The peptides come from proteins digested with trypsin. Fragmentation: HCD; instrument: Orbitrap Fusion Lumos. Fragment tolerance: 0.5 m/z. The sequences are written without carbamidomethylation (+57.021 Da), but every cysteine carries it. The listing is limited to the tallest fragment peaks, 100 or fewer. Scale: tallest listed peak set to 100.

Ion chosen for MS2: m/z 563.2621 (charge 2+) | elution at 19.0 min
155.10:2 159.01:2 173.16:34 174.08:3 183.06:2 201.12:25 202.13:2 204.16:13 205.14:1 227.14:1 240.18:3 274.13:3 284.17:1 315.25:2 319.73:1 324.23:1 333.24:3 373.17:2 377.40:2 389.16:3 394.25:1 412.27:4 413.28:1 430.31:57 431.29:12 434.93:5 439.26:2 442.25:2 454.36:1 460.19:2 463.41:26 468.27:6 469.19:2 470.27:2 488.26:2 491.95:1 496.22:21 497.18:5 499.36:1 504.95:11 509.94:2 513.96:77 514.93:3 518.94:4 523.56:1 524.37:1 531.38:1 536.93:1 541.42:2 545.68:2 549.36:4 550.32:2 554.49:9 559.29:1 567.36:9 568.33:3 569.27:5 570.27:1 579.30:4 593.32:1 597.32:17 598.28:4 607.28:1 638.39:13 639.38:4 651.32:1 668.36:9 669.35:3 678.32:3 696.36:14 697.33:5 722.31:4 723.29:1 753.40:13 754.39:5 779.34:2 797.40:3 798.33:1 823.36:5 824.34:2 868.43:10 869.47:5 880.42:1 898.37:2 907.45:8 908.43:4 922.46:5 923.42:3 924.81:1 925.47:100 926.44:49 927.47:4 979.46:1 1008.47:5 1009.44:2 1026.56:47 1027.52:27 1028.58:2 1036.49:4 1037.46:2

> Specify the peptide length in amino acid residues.
Its length is 11 residues.

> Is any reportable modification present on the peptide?
No, none to report.

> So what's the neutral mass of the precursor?
The calculation (m/z − 1.00728) × 2 returns 1124.510 Da.

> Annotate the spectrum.
173.16 → a2
201.12 → b2
204.16 → y2
240.18 → b3-H2O
333.24 → y3
377.40 → y7++
412.27 → y4-H2O
430.31 → y4
431.29 → y4 13C
434.93 → y8++
463.41 → y9++
488.26 → b5
504.95 → y10-H2O++
513.96 → y10++
549.36 → y5-H2O
554.49 → parent-H2O++
567.36 → y5
568.33 → y5 13C
638.39 → y6
639.38 → y6 13C
668.36 → a7
678.32 → b7-H2O
696.36 → b7
697.33 → b7 13C
753.40 → y7
754.39 → y7 13C
868.43 → y8
869.47 → y8 13C
907.45 → y9-H2O
922.46 → b9
923.42 → b9 13C
925.47 → y9
926.44 → y9 13C
1008.47 → y10-H2O
1026.56 → y10
1027.52 → y10 13C

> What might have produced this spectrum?
VTGDDAHPEGK
Posterior probability: 99%

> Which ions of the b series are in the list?
b2, b5, b7 and b9.

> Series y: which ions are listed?
y2, y3, y4, y5, y6, y7, y8, y9 and y10.

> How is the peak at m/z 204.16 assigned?
The ion y2 gives the peak at m/z 204.16; it corresponds to the last 2 residues (GK), charge 1+.

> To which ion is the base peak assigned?
The ion y9 gives the peak at m/z 925.47; it corresponds to the last 9 residues (GDDAHPEGK), charge 1+.